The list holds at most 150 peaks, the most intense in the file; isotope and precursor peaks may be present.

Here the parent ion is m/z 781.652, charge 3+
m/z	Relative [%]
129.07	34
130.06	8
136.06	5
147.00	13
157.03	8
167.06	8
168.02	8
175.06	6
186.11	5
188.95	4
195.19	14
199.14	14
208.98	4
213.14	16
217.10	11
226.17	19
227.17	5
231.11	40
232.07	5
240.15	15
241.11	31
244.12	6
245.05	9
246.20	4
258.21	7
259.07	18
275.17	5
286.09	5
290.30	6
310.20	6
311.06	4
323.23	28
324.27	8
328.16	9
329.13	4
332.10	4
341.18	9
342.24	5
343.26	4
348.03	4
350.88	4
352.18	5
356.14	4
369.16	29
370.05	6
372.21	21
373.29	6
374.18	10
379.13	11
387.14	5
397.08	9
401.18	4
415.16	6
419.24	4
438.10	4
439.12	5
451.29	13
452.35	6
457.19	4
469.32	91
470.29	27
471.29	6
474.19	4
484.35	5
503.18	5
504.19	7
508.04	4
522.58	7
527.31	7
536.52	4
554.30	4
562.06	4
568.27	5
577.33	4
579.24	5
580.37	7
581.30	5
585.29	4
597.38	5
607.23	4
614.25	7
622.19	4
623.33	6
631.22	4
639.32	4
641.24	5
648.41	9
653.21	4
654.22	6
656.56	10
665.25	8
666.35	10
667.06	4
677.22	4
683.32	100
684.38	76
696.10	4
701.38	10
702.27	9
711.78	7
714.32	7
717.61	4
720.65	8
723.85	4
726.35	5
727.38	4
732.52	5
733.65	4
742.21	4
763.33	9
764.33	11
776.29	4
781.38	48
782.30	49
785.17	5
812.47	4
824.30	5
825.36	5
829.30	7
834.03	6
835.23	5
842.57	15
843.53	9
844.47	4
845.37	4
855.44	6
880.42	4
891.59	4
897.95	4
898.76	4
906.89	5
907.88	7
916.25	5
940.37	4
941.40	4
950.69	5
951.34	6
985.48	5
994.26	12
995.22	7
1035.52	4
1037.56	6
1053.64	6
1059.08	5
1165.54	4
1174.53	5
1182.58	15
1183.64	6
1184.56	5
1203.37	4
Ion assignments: 469.32 y4; 231.11 a2; 129.07 y1-H2O; 241.11 b2-H2O; 470.29 y4+i; 372.21 y3; 259.07 b2; 842.57 y14-H3PO4(2+); 1182.58 y10-H3PO4; 147.00 y1; 451.29 y4-H2O; 994.26 y17-H3PO4(2+); 217.10 b4(2+); 328.16 b3-H2O; 1183.64 y10-H3PO4+i; 855.44 y7; 373.29 y3+i; 597.38 y5; 275.17 y2; 726.35 y6; 677.22 b6; 631.22 b11-H3PO4(2+)
Top candidate: EESSEDEEKES(ph)EEEQPPKK (99%)
Mods: phosphorylation on S11
Share of listed intensity explained: 27%
Backbone bonds with an ion: 10 of 18
Protein: Protein DEK (Dek, Q7TNV0)
Species: Mus musculus
Precursor neutral mass: 2341.934 Da
Residues whose order the peaks leave open: E5-D6, E7-E12

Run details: Taxonomy: Mus musculus. Spectra were acquired on Orbitrap Fusion Lumos. Fragment tolerance: 0.5 m/z.